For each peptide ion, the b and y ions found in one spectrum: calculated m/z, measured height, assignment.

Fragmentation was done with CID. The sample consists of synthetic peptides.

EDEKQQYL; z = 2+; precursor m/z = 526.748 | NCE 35
(245.077 0.057) = b2
(295.165 0.971) = y2
(374.119 0.071) = b3
(379.669 0.043) = b6(2+)
(404.714 0.086) = y6(2+)
(423.224 0.129) = y3
(461.201 1.000) = b7(2+)
(462.227 0.029) = y7(2+)
(502.214 0.029) = b4
(551.282 0.114) = y4
(630.273 0.057) = b5
(679.377 0.214) = y5
(758.332 0.428) = b6
(808.420 0.114) = y6
(921.395 0.171) = b7

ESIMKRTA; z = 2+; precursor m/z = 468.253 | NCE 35
(303.673 0.125) = y5(2+)
(330.166 0.125) = b3
(347.204 0.375) = y3
(360.215 0.625) = y6(2+)
(403.731 1.000) = y7(2+)
(423.729 0.500) = b7(2+)
(475.299 0.500) = y4
(606.339 0.750) = y5
(719.423 0.125) = y6

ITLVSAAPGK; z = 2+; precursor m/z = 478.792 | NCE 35
(204.134 0.010) = y2
(215.139 0.260) = b2
(265.650 0.020) = y6(2+)
(301.187 0.280) = y3
(328.223 0.070) = b3
(372.224 0.300) = y4
(422.250 0.030) = y9(2+)
(427.292 0.310) = b4
(443.261 0.170) = y5
(514.324 0.050) = b5
(530.293 0.750) = y6
(585.361 0.090) = b6
(629.362 0.510) = y7
(656.398 0.150) = b7
(742.446 1.000) = y8
(843.493 0.110) = y9

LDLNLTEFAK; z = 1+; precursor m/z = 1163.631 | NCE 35
(365.218 0.040) = y3
(456.245 0.040) = b4
(494.261 0.090) = y4
(569.329 0.030) = b5
(595.309 0.180) = y5
(670.377 0.020) = b6
(708.393 0.090) = y6
(799.420 0.080) = b7
(822.436 0.070) = y7
(935.520 1.000) = y8
(946.488 0.090) = b8
(1017.525 0.100) = b9
(1050.547 0.020) = y9

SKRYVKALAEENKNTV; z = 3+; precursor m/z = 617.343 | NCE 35
(216.134 0.034) = b2
(219.134 0.052) = y2
(333.177 0.034) = y3
(372.235 0.052) = b3
(381.735 0.327) = b6(2+)
(417.204 0.207) = y7(2+)
(452.722 0.017) = y8(2+)
(461.272 0.069) = y4
(473.795 0.879) = b8(2+)
(509.314 0.810) = b9(2+)
(535.299 0.052) = b4
(544.783 0.172) = y10(2+)
(573.835 0.621) = b10(2+)
(575.315 0.138) = y5
(608.830 0.138) = y11(2+)
(634.367 0.155) = b5
(638.356 0.293) = b11(2+)
(658.364 0.017) = y12(2+)
(695.378 0.138) = b12(2+)
(704.357 0.224) = y6
(739.896 0.034) = y13(2+)
(759.425 1.000) = b13(2+)
(762.462 0.224) = b6
(816.447 0.604) = b14(2+)
(817.947 0.172) = y14(2+)
(833.499 0.362) = b7
(866.971 0.276) = b15(2+)
(904.437 0.259) = y8
(946.583 0.034) = b8
(1017.620 0.103) = b9
(1088.558 0.069) = y10

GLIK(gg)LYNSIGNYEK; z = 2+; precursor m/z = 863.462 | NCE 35
(276.155 0.070) = y2
(284.197 0.040) = b3
(405.703 0.020) = y7(2+)
(439.219 0.250) = y3
(458.766 0.040) = b7(2+)
(462.725 0.020) = y8(2+)
(502.282 0.020) = b8(2+)
(526.335 0.280) = b4
(544.256 0.020) = y9(2+)
(553.262 0.210) = y4
(558.824 0.030) = b9(2+)
(587.335 0.030) = b10(2+)
(610.283 1.000) = y5
(639.419 0.500) = b5
(644.356 0.050) = b11(2+)
(721.867 0.450) = y11(2+)
(723.367 0.330) = y6
(725.888 0.060) = b12(2+)
(778.409 0.580) = y12(2+)
(790.409 0.030) = b13(2+)
(802.482 0.360) = b6
(810.399 0.590) = y7
(834.951 0.180) = y13(2+)
(916.525 0.250) = b7
(924.442 0.550) = y8
(1003.557 0.140) = b8
(1087.505 0.820) = y9
(1116.641 0.500) = b9
(1173.663 0.100) = b10
(1200.589 0.630) = y10
(1287.706 0.150) = b11
(1442.727 0.110) = y11
(1450.769 0.190) = b12
(1579.812 0.160) = b13

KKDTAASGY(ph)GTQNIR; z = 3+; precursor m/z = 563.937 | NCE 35
(175.119 0.090) = y1
(257.197 0.040) = b2
(265.656 0.020) = y4(2+)
(272.658 0.040) = b5(2+)
(288.203 0.140) = y2
(308.177 0.040) = b6(2+)
(316.180 0.030) = y5(2+)
(344.690 0.050) = y6(2+)
(351.693 0.040) = b7(2+)
(372.224 0.090) = b3
(380.203 0.070) = b8(2+)
(402.246 0.400) = y3
(466.205 0.080) = y7(2+)
(473.272 0.050) = b4
(494.716 0.580) = y8(2+)
(501.718 0.680) = b9(2+)
(530.305 0.710) = y4
(538.232 1.000) = y9(2+)
(544.309 0.210) = b5
(573.751 0.090) = y10(2+)
(580.753 0.110) = b11(2+)
(609.269 0.040) = y11(2+)
(615.346 0.600) = b6
(631.352 0.240) = y5
(644.782 0.170) = b12(2+)
(659.793 0.070) = y12(2+)
(688.374 0.840) = y6
(701.804 0.080) = b13(2+)
(702.378 0.390) = b7
(717.306 0.020) = y13(2+)
(758.346 0.200) = b14(2+)
(759.400 0.130) = b8
(781.354 0.080) = y14(2+)
(931.403 0.170) = y7
(988.425 0.090) = y8
(1002.429 0.060) = b9
(1059.451 0.020) = b10
(1075.457 0.040) = y9

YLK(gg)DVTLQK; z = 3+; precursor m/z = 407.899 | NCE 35
(147.113 0.063) = y1
(194.631 0.063) = y3(2+)
(245.155 0.240) = y4(2+)
(260.150 0.089) = b3(2+)
(275.171 0.089) = y2
(277.155 0.127) = b2
(294.689 0.152) = y5(2+)
(317.663 0.152) = b4(2+)
(352.203 0.025) = y6(2+)
(367.198 0.557) = b5(2+)
(388.255 0.620) = y3
(417.721 0.177) = b6(2+)
(473.272 0.278) = y7(2+)
(474.263 0.165) = b7(2+)
(489.303 1.000) = y4
(519.293 0.038) = b3
(529.814 0.076) = y8(2+)
(538.293 0.114) = b8(2+)
(588.372 0.089) = y5
(634.320 0.076) = b4
(703.398 0.038) = y6
(733.388 0.177) = b5
(834.436 0.051) = b6

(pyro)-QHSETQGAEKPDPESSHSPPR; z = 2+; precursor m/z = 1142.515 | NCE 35
(369.224 0.020) = y3
(456.257 0.020) = y4
(465.173 0.020) = b4
(566.221 0.020) = b5
(593.315 0.010) = y5
(680.347 0.010) = y6
(694.279 0.040) = b6
(751.301 0.060) = b7
(767.379 0.090) = y7
(822.338 0.070) = b8
(910.432 0.040) = y17(2+)
(951.380 0.140) = b9
(993.475 1.000) = y9
(1018.469 0.020) = y19(2+)
(1079.475 0.080) = b10
(1108.502 0.020) = y10
(1205.555 0.250) = y11
(1291.555 0.570) = b12
(1333.650 0.100) = y12
(1462.692 0.030) = y13
(1517.650 0.030) = b14
(1533.729 0.010) = y14
(1590.751 0.040) = y15
(1828.773 0.020) = b17
(1915.805 0.030) = b18

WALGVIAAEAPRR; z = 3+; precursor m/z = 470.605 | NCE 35
(250.159 0.100) = y4(2+)
(258.124 0.130) = b2
(371.208 0.040) = b3
(385.717 0.030) = y7(2+)
(428.229 0.010) = b4
(442.259 0.130) = y8(2+)
(491.793 0.050) = y9(2+)
(499.310 0.010) = y4
(520.304 0.430) = y10(2+)
(527.298 0.010) = b5
(576.846 1.000) = y11(2+)
(612.365 0.180) = y12(2+)
(640.382 0.040) = b6